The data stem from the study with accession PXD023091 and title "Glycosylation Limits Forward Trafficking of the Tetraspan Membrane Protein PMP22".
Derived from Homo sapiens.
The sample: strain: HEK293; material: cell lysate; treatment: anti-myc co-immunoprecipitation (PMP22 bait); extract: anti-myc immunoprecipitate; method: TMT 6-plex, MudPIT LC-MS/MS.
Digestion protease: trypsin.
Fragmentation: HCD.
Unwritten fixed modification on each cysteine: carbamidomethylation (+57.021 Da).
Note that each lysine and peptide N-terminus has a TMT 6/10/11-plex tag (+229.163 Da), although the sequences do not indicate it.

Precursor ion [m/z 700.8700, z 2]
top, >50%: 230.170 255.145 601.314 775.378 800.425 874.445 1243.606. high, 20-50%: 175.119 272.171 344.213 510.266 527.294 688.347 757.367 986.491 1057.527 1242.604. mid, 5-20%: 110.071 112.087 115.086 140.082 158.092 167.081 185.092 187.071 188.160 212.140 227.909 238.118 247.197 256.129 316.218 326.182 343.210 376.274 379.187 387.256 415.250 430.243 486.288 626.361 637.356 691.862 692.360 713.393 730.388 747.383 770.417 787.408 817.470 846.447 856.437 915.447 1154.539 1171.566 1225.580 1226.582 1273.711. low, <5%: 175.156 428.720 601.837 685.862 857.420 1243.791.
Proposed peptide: NAADSSVPSAPR (prob. 99%)
Formula: C55[13C]4H98N17[15N]O21
Theoretical neutral mass: 1399.7258 Da
Intensity explained: 75%
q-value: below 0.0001
Taxon: Homo sapiens
Observed mass: 1399.725 Da
Order taken from the database: none
Ions assigned:
112.09 → Imm-R-NH3
158.09 → y(1)-NH3
167.08 → int PS-H2O
175.12 → y(1)
185.09 → int PS
187.07 → int AD
230.17 → tag ion
238.12 → int PSA-H2O
255.15 → y(2)-NH3
256.13 → int PSA
272.17 → y(2)
316.22 → a(1)
326.18 → y(3)-NH3
343.21 → y(3)
344.21 → b(1)
387.26 → a(2)
415.25 → b(2)
430.24 → y(4)
486.29 → b(3)
510.27 → y(5)-NH3
527.29 → y(5)
601.31 → b(4)
626.36 → y(6)
688.35 → b(5)
691.86 → precursor-H2O++
692.36 → precursor-NH3++
713.39 → y(7)
747.38 → a(6)
757.37 → b(6)-H2O
775.38 → b(6)
800.43 → y(8)
846.45 → a(7)
856.44 → b(7)-H2O
857.42 → b(7)-NH3
874.45 → b(7)
915.45 → y(9)
986.49 → y(10)
1057.53 → y(11)